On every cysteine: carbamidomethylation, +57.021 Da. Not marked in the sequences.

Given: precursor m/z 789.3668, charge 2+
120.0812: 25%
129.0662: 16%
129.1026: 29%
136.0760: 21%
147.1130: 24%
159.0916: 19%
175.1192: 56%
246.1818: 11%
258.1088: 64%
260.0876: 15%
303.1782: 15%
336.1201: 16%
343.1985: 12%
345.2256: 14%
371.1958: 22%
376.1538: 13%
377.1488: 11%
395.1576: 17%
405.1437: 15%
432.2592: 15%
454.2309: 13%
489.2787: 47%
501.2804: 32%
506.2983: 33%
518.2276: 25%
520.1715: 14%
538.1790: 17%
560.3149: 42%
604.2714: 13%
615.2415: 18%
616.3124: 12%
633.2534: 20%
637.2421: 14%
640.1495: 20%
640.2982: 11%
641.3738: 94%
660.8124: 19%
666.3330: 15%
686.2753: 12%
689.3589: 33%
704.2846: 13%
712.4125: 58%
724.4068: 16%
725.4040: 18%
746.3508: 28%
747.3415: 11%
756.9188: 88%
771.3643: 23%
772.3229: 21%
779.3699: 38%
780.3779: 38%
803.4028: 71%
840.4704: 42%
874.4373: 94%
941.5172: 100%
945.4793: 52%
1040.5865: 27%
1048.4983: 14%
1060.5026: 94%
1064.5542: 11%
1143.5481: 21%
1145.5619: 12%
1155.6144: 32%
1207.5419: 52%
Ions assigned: 175.1192 -> y1 +R, 345.2256 -> y3 +AV, 432.2592 -> y4 +S, 489.2787 -> y5 +G, 560.3149 -> y6 +A, 689.3589 -> y7 +E, 803.4028 -> y8 +N, 874.4373 -> y9 +A, 945.4793 -> y10 +A, 1060.5026 -> y11 +D, 1207.5419 -> y12 +M[Oxidation], 604.2714 -> y12 2+, 660.8124 -> y13 2+ +L, 129.0662 -> b2 +AG, 258.1088 -> b3 +E, 371.1958 -> b4 +L, 518.2276 -> b5 +M[Oxidation], 633.2534 -> b6 +D, 704.2846 -> b7 +A, 1143.5481 -> y12-CH4SO, 454.2309 -> b5-CH4SO, 615.2415 -> b6-H2O, 640.2982 -> b7-CH4SO, 686.2753 -> b7-H2O, 343.1985 -> a4, 376.1538 -> int(LM[Oxidation]D), 405.1437 -> int(M[Oxidation]DAA)
Shortlist:
1. AGELM[Oxidation]DAANEAGSAVR [99%]
Calculated monoisotopic mass: 1576.7151 Da; Explained intensity: 46%; Observed mass: 1576.719 Da

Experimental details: Recorded for this sample: organism: Synechococcus; treatment: cyanophage infection. The digestion used trypsin. Spectra from Q Exactive, fragmentation method HCD.